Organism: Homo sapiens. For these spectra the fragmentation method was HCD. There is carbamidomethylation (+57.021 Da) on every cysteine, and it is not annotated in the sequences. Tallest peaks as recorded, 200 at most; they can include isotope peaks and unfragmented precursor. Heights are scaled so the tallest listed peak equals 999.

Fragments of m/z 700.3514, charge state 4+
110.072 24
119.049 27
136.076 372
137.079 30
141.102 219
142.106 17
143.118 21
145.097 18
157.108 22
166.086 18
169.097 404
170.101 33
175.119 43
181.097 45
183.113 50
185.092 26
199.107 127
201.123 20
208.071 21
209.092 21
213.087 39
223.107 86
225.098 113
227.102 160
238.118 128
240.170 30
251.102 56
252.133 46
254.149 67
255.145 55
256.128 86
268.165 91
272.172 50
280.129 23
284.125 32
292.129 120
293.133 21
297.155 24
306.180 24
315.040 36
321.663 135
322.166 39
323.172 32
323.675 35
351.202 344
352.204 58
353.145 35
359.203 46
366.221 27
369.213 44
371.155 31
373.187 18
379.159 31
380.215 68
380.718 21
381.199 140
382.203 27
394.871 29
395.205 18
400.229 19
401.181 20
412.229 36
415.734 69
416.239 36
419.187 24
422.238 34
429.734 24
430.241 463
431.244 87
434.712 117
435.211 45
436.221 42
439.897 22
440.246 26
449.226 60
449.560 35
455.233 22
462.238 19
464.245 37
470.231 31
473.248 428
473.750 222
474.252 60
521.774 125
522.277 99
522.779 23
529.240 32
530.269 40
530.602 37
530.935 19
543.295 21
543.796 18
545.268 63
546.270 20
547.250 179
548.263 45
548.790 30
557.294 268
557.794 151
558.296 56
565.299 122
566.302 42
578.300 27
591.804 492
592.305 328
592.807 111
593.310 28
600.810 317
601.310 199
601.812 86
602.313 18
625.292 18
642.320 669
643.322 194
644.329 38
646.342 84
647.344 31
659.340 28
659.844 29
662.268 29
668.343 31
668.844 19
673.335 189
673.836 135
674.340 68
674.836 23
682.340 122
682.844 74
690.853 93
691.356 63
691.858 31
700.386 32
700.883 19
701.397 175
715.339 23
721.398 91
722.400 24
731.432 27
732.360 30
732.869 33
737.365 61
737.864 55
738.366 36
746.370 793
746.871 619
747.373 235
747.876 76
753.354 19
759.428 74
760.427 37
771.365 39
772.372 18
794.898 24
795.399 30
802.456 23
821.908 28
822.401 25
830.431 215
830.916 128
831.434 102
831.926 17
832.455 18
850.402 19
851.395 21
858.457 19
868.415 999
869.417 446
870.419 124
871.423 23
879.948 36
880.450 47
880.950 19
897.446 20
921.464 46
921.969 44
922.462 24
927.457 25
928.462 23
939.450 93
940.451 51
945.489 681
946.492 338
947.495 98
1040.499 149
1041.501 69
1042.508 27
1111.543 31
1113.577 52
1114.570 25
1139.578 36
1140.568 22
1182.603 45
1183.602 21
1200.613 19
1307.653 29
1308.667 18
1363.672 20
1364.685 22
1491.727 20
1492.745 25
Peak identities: H immonium 110.072 | Y immonium 136.076 | Y immonium 13C 137.079 | internal PA-CO 141.102 | internal PA-CO 13C 142.106 | y1-H2O 157.108 | internal PA 169.097 | internal PA 13C 170.101 | y1 175.119 | internal VT-H2O 183.113 | internal SP 185.092 | internal PE-CO 199.107 | internal VT 201.123 | internal PE-H2O 209.092 | internal DP 213.087 | internal SY-CO 223.107 | b2 225.098 | internal PE 227.102 | internal PAS-H2O 238.118 | internal SY 251.102 | y2-NH3 255.145 | internal PAS 256.128 | internal PAV 268.165 | y2 272.172 | internal ADP 284.125 | internal YQ 292.129 | internal YQ 13C 293.133 | internal QPA 297.155 | y6++ 321.663 | y6++ 13C 322.166 | b6++ 323.675 | y3 359.203 | internal PAVT 369.213 | internal DPAS 371.155 | internal SYQ 379.159 | b7++ 380.215 | b7++ 13C 380.718 | b3 381.199 | b3 13C 382.203 | y4-H2O 412.229 | b8++ 415.734 | b8++ 13C 416.239 | y4 430.241 | y4 13C 431.244 | y8++ 434.712 | y8++ 13C 435.211 | b13+++ 455.233 | b9-H2O++ 464.245 | y9++ 470.231 | b9++ 473.248 | b9++ 13C 473.750 | b9++ 13C2 474.252 | b10++ 521.774 | b10++ 13C 522.277 | b10++ 13C2 522.779 | b15+++ 530.269 | b15+++ 13C 530.602 | b15+++ 13C2 530.935 | y5 545.268 | y5 13C 546.270 | internal PASYQ 547.250 | b11++ 557.294 | b11++ 13C 557.794 | b11++ 13C2 558.296 | internal PPALAD 565.299 | internal PPALAD 13C 566.302 | b12-H2O++ 591.804 | b12-H2O++ 13C 592.305 | b12-H2O++ 13C2 592.807 | b12-H2O++ 13C3 593.310 | b12++ 600.810 | b12++ 13C 601.310 | b12++ 13C2 601.812 | b12++ 13C3 602.313 | y6-NH3 625.292 | y6 642.320 | y6 13C 643.322 | y25++++ 644.329 | b6 646.342 | b6 13C 647.344 | b13-H2O++ 673.335 | b13-H2O++ 13C 673.836 | b13-H2O++ 13C2 674.340 | b13-H2O++ 13C3 674.836 | b13++ 682.340 | b13++ 13C 682.844 | a7 731.432 | b14-H2O++ 737.365 | b14-H2O++ 13C 737.864 | b14-H2O++ 13C2 738.366 | b14++ 746.370 | b14++ 13C 746.871 | b14++ 13C2 747.373 | b14++ 13C3 747.876 | y7-H2O 753.354 | b7 759.428 | b7 13C 760.427 | y7 771.365 | y7 13C 772.372 | b15++ 794.898 | b15++ 13C 795.399 | b16-NH3++ 821.908 | y8-H2O 850.402 | y8-NH3 851.395 | y8 868.415 | y8 13C 869.417 | y8 13C2 870.419 | y8 13C3 871.423 | b17++ 879.948 | b17++ 13C 880.450 | b17++ 13C2 880.950 | b18-H2O++ 921.464 | b18-H2O++ 13C 921.969 | y18++ 927.457 | y9 939.450 | y9 13C 940.451 | b9 945.489 | b9 13C 946.492 | b9 13C2 947.495 | y10 1040.499 | y10 13C 1041.501 | y10 13C2 1042.508 | b11 1113.577 | y11 1139.578 | b12-H2O 1182.603 | b12-H2O 13C 1183.602 | b12 1200.613 | y13 1307.653 | y13 13C 1308.667 | b13 1363.672 | b13 13C 1364.685 | b14 1491.727
Peptide call: SHRPPALADPASYQPAVTAPEPDASPR
Confidence: 99%
Mods: none
Elemental formula: C122H188N36O40
Monoisotopic mass: 2797.3784 Da
Mass error: -0.7 ppm
Explained intensity: 84%
Backbone bonds with an ion: 23 of 26
From protein: Mesoderm induction early response protein 2 (MIER2, Q8N344)
Position in protein: 443-469
Species: Homo sapiens
Precursor neutral mass: 2797.376 Da